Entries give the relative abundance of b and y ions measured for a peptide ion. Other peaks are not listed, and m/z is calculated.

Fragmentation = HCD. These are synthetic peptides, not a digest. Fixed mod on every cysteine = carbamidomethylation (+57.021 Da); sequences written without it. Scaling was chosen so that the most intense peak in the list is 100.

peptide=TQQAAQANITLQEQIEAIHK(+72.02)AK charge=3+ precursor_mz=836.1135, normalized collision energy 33
[147.1128]=9.42(y1) [218.1499]=11.46(y2) [230.1135]=100.00(b2) [278.1661]=1.29(y4^2) [358.1721]=34.30(b3) [418.2660]=36.57(y3)
[429.2092]=25.05(b4) [491.2900]=1.48(y8^2) [500.2463]=10.69(b5) [555.3193]=70.65(y9^2) [555.3250]=70.65(y4) [619.8406]=2.17(y10^2)
[628.3049]=7.86(b6) [668.4090]=22.46(y5) [683.8699]=3.61(y11^2) [699.3420]=7.93(b7) [739.4461]=35.40(y6) [790.9358]=10.27(y13^2)
[813.3849]=5.37(b8) [847.4778]=3.84(y14^2) [868.4887]=54.20(y7) [904.4993]=6.84(y15^2) [926.4690]=6.34(b9) [940.0178]=10.30(y16^2)
[981.5728]=32.28(y8) [1004.0471]=4.10(y17^2) [1027.5167]=3.80(b10) [1039.5657]=6.78(y18^2) [1075.0842]=6.33(y19^2) [1109.6313]=25.68(y9)
[1139.1135]=2.84(y20^2) [1140.6007]=3.91(b11) [1238.6740]=50.54(y10) [1366.7325]=42.48(y11) [1479.8165]=28.03(y12) [1580.8643]=46.56(y13)
[1693.9484]=5.80(y14) [1807.9912]=5.97(y15) [1879.0283]=3.37(y16)

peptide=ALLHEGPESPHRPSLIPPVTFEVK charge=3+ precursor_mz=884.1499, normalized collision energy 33
[147.1128]=42.36(y1) [185.1284]=31.08(b2) [246.1812]=57.52(y2) [375.2238]=12.12(y3) [435.2714]=44.17(b4) [522.2922]=14.12(y4)
[564.3140]=37.23(b5) [621.3355]=14.06(b6) [623.3399]=22.83(y5) [662.8415]=8.71(b12^2) [811.4259]=25.59(b15^2) [819.4611]=10.57(y7)
[847.4308]=6.12(b8) [858.9934]=12.49(y15^2) [867.9680]=100.00(b16^2) [902.5094]=11.02(y16^2) [916.4943]=88.67(b17^2) [916.5139]=88.67(y8)
[934.4629]=7.37(b9) [1014.5549]=19.51(b19^2) [1015.5571]=23.77(y18^2) [1044.0679]=64.65(y19^2) [1065.0787]=8.36(b20^2) [1108.5891]=44.17(y20^2)
[1168.5746]=4.39(b11) [1177.1185]=20.58(y21^2) [1203.1343]=9.77(b22^2) [1233.6606]=6.52(y22^2) [1324.6757]=5.21(b12) [1326.7667]=9.52(y12)
[1482.8679]=3.97(y13) [1734.9286]=23.50(b16)

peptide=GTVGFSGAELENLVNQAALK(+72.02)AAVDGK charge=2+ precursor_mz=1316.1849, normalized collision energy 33
[147.1128]=11.82(y1) [159.0764]=4.29(b2) [204.1343]=53.66(y2) [258.1448]=8.12(b3) [315.1663]=16.78(b4) [319.1612]=65.72(y3)
[418.2296]=37.06(y4) [489.2667]=71.29(y5) [560.3038]=100.00(y6) [677.3253]=5.96(b8) [760.4199]=82.76(y7) [806.3679]=6.55(b9)
[873.5040]=48.32(y8) [919.4520]=7.48(b10) [944.5411]=44.97(y9) [1015.5782]=49.34(y10) [1143.6368]=16.63(y11) [1162.5375]=5.12(b12)
[1257.6797]=83.11(y12) [1275.6216]=8.45(b13) [1356.7482]=42.02(y13) [1469.8323]=12.34(y14) [1488.7329]=4.33(b15) [1583.8751]=21.06(y15)
[1712.9177]=11.97(y16) [1826.0018]=7.39(y17) [1955.0444]=5.21(y18)

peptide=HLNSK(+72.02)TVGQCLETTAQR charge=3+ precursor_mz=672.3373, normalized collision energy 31
[175.1190]=50.10(y1) [238.1348]=2.01(y4^2) [251.1503]=18.08(b2) [303.1775]=10.99(y2) [326.6743]=2.47(b5^2) [365.1932]=5.68(b3)
[374.2146]=10.95(y3) [377.1981]=5.77(b6^2) [409.7220]=6.10(y7^2) [426.7323]=5.11(b7^2) [455.2431]=4.40(b8^2) [475.2623]=17.90(y4)
[489.7373]=3.05(y8^2) [519.2723]=4.29(b9^2) [576.3100]=61.47(y5) [652.3413]=17.79(b5) [655.8297]=1.73(b11^2) [705.3526]=100.00(y6)
[753.3890]=17.85(b6) [770.8748]=7.51(b13^2) [818.4366]=46.66(y7) [852.4574]=39.16(b7) [909.4789]=3.83(b8) [978.4673]=0.95(y8)
[1037.5375]=28.20(b9) [1262.6157]=4.91(y11)

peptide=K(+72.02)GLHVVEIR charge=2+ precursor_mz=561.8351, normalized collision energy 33
[175.1190]=54.54(y1) [258.1448]=39.45(b2) [288.2030]=100.00(y2) [371.2289]=33.15(b3) [376.7243]=68.75(y6^2) [417.2456]=18.68(y3)
[433.2664]=11.55(y7^2) [461.7771]=25.46(y8^2) [508.2878]=36.40(b4) [516.3140]=68.80(y4) [607.3562]=24.21(b5) [615.3824]=78.76(y5)
[706.4246]=11.42(b6) [752.4413]=73.00(y6) [835.4672]=38.50(b7) [865.5254]=16.39(y7) [922.5469]=29.05(y8) [948.5513]=5.56(b8)

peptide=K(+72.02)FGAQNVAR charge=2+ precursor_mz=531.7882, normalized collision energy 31
[175.1190]=9.47(y1) [246.1561]=7.85(y2) [294.1666]=0.51(y5^2) [329.6852]=0.15(y6^2) [345.2245]=1.64(y3) [348.1918]=9.61(b2)
[405.2133]=8.34(b3) [409.2138]=0.09(b7^2) [431.7301]=0.55(y8^2) [459.2674]=7.91(y4) [476.2504]=1.67(b4) [587.3260]=9.58(y5)
[604.3090]=0.52(b5) [658.3631]=8.56(y6) [715.3846]=100.00(y7) [718.3519]=0.08(b6) [817.4203]=0.08(b7) [862.4530]=35.77(y8)

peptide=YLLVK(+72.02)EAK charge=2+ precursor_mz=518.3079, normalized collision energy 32
[147.1128]=31.35(y1) [218.1499]=9.14(y2) [277.1547]=47.36(b2) [323.6921]=2.28(y5^2) [345.2153]=2.36(b5^2) [347.1925]=18.25(y3)
[380.2342]=15.10(y6^2) [390.2387]=14.94(b3) [489.3072]=0.43(b4) [547.3086]=29.66(y4) [646.3770]=40.60(y5) [689.4232]=1.54(b5)
[759.4611]=100.00(y6) [872.5452]=15.42(y7)

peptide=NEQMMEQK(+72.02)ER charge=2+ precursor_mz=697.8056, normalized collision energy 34
[175.1190]=76.32(y1) [244.0928]=32.74(b2) [304.1616]=18.55(y2) [372.1514]=44.63(b3) [446.7133]=2.58(y6^2) [503.1919]=9.29(b4)
[504.2776]=22.02(y3) [632.3362]=38.57(y4) [761.3788]=62.35(y5) [892.4193]=99.02(y6) [1023.4598]=100.00(y7) [1151.5183]=53.86(y8)

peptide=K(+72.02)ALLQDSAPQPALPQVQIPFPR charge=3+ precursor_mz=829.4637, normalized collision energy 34
[175.1190]=17.14(y1) [272.1605]=11.21(b2) [385.2445]=10.95(b3) [498.3286]=2.82(b4) [516.2929]=17.20(y4) [541.3113]=15.03(y9^2)
[626.3872]=3.51(b5) [629.3770]=4.11(y5) [741.4141]=6.29(b6) [757.4355]=9.50(y6) [856.5040]=13.94(y7) [865.4778]=8.30(b16^2)
[899.4833]=11.46(b8) [984.5625]=7.43(y8) [1081.6152]=100.00(y9) [1124.5946]=8.09(b10) [1194.6993]=8.87(y10) [1265.7365]=5.08(y11)
[1362.7892]=22.24(y12)

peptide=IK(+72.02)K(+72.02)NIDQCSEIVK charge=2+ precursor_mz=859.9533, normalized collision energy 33
[147.1128]=50.39(y1) [246.1812]=47.56(y2) [314.2074]=100.00(b2) [359.2653]=11.16(y3) [488.3079]=16.87(y4) [514.3235]=42.33(b3)
[575.3399]=17.32(y5) [628.3665]=15.55(b4) [741.4505]=14.01(b5)